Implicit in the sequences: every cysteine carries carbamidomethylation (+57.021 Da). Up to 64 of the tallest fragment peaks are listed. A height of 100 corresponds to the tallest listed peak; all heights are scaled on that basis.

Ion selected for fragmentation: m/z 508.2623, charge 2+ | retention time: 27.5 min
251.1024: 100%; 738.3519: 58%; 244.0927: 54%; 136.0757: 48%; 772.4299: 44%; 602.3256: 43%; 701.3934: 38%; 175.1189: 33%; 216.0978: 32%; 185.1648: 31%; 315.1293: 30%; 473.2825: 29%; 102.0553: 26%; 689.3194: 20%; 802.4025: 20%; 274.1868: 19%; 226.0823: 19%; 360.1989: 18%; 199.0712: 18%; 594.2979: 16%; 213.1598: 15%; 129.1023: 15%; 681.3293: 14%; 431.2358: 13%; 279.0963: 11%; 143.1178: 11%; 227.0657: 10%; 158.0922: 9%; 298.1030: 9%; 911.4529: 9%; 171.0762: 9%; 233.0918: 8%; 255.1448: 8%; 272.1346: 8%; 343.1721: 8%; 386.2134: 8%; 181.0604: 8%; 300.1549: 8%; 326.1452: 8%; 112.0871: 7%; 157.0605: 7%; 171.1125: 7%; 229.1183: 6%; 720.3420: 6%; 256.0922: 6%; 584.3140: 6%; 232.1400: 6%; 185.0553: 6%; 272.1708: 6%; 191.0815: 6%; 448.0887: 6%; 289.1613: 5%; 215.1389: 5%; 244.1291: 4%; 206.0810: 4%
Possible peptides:
  NEAVELANR (confidence 99%)
PTMs: none
Precursor error: +0.6 ppm
Bond coverage: 7 of 8
Protein: Transcription antitermination protein NusB (nusB, Q8GIR7)
Specificity: one end was not made by the enzyme
Residues whose order the peaks leave open: N1-E2
Interpreted peaks: 244.09 [b2]; 772.43 [y7]; 602.33 [y5]; 701.39 [y6]; 175.12 [y1]; 216.10 [a2]; 315.13 [b3]; 473.28 [y4]; 102.06 [Imm-E]; 226.08 [b2-H2O]; 360.20 [y3]; 143.12 [internal AV-CO]; 227.07 [b2-NH3]; 158.09 [y1-NH3]; 298.10 [b3-NH3]; 272.13 [y2-NH3]; 343.17 [y3-NH3]; 300.15 [internal EAV]; 112.09 [Imm-R-NH3]; 171.11 [internal AV]; 229.12 [internal VE]; 584.31 [y5-H2O]; 289.16 [y2]

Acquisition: Organism(s): Synechococcus elongatus PCC 7942 = FACHB-805. The sample: strain: PCC 7942; material: isolated thylakoid membranes; genotype: wild type; medium: BG11; treatment: growth light (40 µmol photons m-2 s-1); time: 14 days. Peptides were produced with trypsin as the protease. Source instrument: Q Exactive.